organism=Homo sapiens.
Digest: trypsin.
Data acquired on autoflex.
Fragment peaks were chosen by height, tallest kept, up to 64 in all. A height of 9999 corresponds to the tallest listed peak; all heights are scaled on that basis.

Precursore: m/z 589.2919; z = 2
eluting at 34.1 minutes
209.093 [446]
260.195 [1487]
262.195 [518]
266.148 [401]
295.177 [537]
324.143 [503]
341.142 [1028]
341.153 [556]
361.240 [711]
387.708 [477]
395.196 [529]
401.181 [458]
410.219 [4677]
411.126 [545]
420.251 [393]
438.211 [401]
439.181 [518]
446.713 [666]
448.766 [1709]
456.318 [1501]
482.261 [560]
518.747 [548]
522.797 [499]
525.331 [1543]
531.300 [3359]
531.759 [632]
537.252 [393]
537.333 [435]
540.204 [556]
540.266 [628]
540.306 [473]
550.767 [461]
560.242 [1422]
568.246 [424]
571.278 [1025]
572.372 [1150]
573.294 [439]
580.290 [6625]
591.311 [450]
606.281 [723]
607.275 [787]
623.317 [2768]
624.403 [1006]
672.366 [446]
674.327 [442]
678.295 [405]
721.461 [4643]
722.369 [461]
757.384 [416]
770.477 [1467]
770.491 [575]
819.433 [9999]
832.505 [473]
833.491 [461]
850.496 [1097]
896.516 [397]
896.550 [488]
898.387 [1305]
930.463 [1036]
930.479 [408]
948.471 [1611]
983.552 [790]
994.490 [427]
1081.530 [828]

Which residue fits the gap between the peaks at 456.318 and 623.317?
Subtraction gives 166.999, which matches the residue mass of serine (S) with phosphorylation (166.998).

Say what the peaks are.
{"y2 +LK": 260.195, "y4 +PV": 456.318, "y5 +S(+79.97)": 623.317, "y6 +V": 722.369, "y7 +P": 819.433, "y7(2+)": 410.219, "y8 +E": 948.471, "y5-H3PO4": 525.331, "y5-NH3": 606.281, "y6-H3PO4": 624.403, "y7-H3PO4": 721.461, "y8-H3PO4": 850.496, "y8-H2O": 930.463, "b3-H2O": 341.142, "b4-NH3": 439.181, "p-H3PO4(2+)": 540.306, "p-H2O(2+)": 580.290, "int. PVS(+79.97)PV": 560.242}

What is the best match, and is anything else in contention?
{"QTEPVS(+79.97)PVLK": "99%"}

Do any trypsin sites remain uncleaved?
No, none.

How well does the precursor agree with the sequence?
The calculated m/z is 589.2969, so the error is -8.4 ppm.

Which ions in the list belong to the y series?
y2, y4, y5, y6, y7 and y8.